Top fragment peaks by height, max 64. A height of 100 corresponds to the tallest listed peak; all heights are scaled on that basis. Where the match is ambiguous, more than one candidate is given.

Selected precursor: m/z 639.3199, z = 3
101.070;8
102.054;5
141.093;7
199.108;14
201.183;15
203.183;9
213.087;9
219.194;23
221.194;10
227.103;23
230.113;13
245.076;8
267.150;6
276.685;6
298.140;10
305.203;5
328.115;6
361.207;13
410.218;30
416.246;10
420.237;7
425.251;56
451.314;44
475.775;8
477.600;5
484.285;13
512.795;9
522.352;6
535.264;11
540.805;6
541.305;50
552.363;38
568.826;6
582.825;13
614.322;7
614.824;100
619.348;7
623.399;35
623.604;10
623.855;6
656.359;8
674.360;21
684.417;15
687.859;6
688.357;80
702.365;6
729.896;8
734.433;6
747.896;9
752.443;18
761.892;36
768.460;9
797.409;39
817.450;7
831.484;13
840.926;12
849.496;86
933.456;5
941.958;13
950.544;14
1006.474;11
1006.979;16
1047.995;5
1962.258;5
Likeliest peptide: no confident match
Precursor neutral mass: 1914.938 Da

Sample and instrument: The sample was obtained from Phaeodactylum tricornutum. Recorded for this sample: material: cells; fraction: fraction 1. The instrument used was LTQ Orbitrap Velos.